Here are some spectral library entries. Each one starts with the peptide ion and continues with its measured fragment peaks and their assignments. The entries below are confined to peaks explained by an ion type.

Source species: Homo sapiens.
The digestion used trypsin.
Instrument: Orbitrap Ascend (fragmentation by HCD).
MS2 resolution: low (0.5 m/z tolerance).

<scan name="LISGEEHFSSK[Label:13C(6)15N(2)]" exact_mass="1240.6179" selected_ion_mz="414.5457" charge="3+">
<mz>137.09 155.11 199.14 227.09 242.15 298.17 464.69 476.29 508.15 613.33 742.35 928.52 1015.50</mz>
<rel_int>58.2 41.6 100.0 32.9 40.7 22.4 33.2 46.6 66.6 51.5 24.6 23.5 30.3</rel_int>
<assignment>"y1-H2O" "y1" "a2" "b2" "y2" "y5-H2O++" "y8++" "y4" "y9++" "y5" "y6" "y8" "y9"</assignment>
</scan>
Assignment confidence: very strong, 99%

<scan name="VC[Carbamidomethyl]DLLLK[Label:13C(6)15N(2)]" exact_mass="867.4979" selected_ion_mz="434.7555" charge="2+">
<mz>137.14 155.09 232.08 260.04 268.18 375.12 381.27 494.39 609.42 769.50</mz>
<rel_int>36.8 22.1 10.6 10.9 21.2 16.3 18.1 15.2 39.9 100.0</rel_int>
<assignment>"y1-H2O" "y1" "a2" "b2" "y2" "b3" "y3" "y4" "y5" "y6"</assignment>
</scan>
Assignment confidence: very strong, 99%